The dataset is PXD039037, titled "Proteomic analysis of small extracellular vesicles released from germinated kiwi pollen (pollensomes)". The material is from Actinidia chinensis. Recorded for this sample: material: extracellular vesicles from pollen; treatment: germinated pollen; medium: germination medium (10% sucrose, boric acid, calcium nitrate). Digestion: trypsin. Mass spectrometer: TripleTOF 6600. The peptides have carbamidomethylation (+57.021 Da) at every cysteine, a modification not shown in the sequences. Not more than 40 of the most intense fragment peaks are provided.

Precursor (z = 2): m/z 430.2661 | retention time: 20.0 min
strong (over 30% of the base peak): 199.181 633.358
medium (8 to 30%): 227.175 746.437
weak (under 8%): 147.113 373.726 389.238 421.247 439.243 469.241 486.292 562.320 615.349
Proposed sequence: LIASNTIK, probability 0.99
Elemental formula: C38H70N10O12
Calculated mass: 858.5175 Da
Bond coverage: 4 of 7
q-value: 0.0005
Measured neutral mass: 858.518 Da
Matched peaks: 633.358 [y6], 199.181 [a2], 227.175 [b2], 746.437 [y7], 562.320 [y5], 615.349 [y6-H2O], 373.726 [y7²⁺], 147.113 [y1]